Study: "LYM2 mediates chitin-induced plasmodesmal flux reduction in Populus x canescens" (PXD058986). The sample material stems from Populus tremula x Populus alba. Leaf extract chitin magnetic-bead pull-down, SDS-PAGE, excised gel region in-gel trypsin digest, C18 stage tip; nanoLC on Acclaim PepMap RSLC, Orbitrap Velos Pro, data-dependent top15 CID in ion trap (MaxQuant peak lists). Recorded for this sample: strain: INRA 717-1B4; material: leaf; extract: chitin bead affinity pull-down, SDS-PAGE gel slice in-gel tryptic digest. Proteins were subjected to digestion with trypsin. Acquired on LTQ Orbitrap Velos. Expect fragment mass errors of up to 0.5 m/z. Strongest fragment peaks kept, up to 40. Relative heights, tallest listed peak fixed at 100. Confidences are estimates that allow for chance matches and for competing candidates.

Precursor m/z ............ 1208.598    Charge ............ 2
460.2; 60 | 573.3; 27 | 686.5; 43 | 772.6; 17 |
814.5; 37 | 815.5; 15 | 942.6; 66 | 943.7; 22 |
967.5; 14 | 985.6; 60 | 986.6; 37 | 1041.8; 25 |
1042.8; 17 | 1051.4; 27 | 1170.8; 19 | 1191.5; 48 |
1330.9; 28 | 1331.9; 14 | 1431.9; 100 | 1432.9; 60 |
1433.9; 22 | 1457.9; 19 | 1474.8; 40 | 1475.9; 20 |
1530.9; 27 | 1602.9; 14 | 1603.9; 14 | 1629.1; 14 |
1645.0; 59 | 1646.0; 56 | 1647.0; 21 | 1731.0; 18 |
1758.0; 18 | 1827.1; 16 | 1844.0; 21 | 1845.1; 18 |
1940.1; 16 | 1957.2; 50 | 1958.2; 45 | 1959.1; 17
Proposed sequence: DTVSQQINVTC(cam)EVQQLLGNNR, probability 99%
Mods: carbamidomethylation on C11
Chemical formula: C98H166N32O37S
Monoisotopic mass: 2415.1812 Da
Share of listed intensity explained: 90%
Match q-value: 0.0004
Precursor neutral mass: 2415.181 Da
Residues whose order the peaks leave open: D1-V3, S4-Q6, G18-R21
Marked peaks: 460.2 -> y4, 573.3 -> y5, 686.5 -> y6, 772.6 -> b7, 814.5 -> y7, 815.5 -> y7 M+1, 942.6 -> y8, 943.7 -> y8 M+1, 967.5 -> b9-H2O, 985.6 -> b9, 986.6 -> b9 M+1, 1041.8 -> y9, 1042.8 -> y9 M+1, 1051.4 -> y18 2+, 1170.8 -> y10, 1330.9 -> y11, 1331.9 -> y11 M+1, 1431.9 -> y12, 1432.9 -> y12 M+1, 1457.9 -> b13-NH3, 1474.8 -> b13, 1475.9 -> b13 M+1, 1530.9 -> y13, 1602.9 -> b14, 1603.9 -> b14 M+1, 1645.0 -> y14, 1646.0 -> y14 M+1, 1731.0 -> b15, 1758.0 -> y15, 1827.1 -> b16-NH3, 1844.0 -> b16, 1845.1 -> b16 M+1, 1940.1 -> b17-NH3, 1957.2 -> b17, 1958.2 -> b17 M+1